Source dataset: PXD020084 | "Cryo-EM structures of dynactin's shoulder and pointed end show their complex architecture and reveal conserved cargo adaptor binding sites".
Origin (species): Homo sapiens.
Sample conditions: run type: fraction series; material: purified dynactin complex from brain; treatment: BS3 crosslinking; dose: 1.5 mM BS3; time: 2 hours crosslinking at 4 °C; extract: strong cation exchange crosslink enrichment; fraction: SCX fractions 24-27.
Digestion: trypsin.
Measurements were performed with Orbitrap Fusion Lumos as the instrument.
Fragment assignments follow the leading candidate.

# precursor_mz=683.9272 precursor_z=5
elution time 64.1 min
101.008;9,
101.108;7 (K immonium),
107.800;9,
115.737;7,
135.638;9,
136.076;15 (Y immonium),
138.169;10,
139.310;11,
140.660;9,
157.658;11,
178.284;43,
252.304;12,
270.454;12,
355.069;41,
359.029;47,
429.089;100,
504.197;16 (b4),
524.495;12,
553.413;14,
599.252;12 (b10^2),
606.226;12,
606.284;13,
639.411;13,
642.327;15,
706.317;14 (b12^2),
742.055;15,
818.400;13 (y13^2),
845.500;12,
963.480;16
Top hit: HNHDLSSYQDTIQQLENELRGTKWEM(ox)AR, probability 60% or anything else, probability 40%
Neutral mass: 3414.600 Da